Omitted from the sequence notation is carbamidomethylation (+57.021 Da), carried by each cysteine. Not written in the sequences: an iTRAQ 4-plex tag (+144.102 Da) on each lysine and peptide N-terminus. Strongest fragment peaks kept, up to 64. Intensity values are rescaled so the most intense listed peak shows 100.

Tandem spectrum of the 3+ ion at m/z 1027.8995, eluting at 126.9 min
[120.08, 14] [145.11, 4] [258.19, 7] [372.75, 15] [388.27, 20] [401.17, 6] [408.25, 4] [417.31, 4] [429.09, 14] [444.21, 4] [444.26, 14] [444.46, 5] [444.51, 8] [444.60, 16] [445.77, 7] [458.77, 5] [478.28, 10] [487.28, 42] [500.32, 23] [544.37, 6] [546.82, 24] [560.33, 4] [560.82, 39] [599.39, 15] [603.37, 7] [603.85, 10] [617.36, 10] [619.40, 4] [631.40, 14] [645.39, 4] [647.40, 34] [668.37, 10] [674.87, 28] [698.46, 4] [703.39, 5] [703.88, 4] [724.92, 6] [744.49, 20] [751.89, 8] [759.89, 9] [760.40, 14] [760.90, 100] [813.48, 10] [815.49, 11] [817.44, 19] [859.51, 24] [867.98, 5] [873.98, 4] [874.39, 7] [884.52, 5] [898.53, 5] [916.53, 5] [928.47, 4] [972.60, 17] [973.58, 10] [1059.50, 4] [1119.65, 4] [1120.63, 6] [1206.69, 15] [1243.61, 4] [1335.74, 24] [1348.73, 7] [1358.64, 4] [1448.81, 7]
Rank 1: KTEPATGFIDGDLIESFLDISRPK
Reliability: confident, 99%
Also possible: none
PTMs: only the fixed ones
Elemental formula: C131[13C]9H225N32[15N]3O42
Calculated mass: 3080.6759 Da
Error: +0.2 ppm
Intensity explained: 70%
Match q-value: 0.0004
Protein: DNA damage-binding protein 1 (DDB1, Q16531)
Protein positions: 1081-1104
Protein's organism: Homo sapiens
Neutral mass: 3080.677 Da
Marked peaks: [(120.08, "Imm-F"), (145.11, "cleaved tag"), (372.75, "y5 2+"), (388.27, "y2"), (401.17, "int(IDGD)"), (408.25, "b5 2+"), (417.31, "b1"), (458.77, "b6 2+"), (478.28, "b7-H2O 2+"), (487.28, "b7 2+"), (544.37, "y3"), (560.33, "y8 2+"), (560.82, "b8 2+"), (603.85, "y9 2+"), (617.36, "b9 2+"), (619.40, "a3"), (631.40, "y4"), (647.40, "b3"), (668.37, "y10 2+"), (674.87, "b10 2+"), (724.92, "y11 2+"), (744.49, "y5"), (751.89, "b12-H2O 2+"), (760.90, "b12 2+"), (815.49, "b5"), (817.44, "b13 2+"), (859.51, "y6"), (873.98, "b14 2+"), (898.53, "b6-H2O"), (916.53, "b6"), (972.60, "y7"), (1120.63, "b8"), (1206.69, "y9"), (1335.74, "y10"), (1348.73, "b10"), (1448.81, "y11")]

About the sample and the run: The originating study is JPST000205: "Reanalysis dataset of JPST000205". This sample is of Homo sapiens origin. Quantitative proteomics comparing a metastatic clone of the colorectal cancer cell line HCT116 with its non-metastatic parent clone. Samples were iTRAQ 4-plex labelled (metastatic: 116/117. Conditions of this sample: strain: HCT116; material: cells; health: colorectal cancer; itraq mix: metastatic clone (116, 117) vs non-metastatic parent clone (114, 115). Proteins were cut into peptides with trypsin. Measurements were performed with LTQ Orbitrap Velos as the instrument.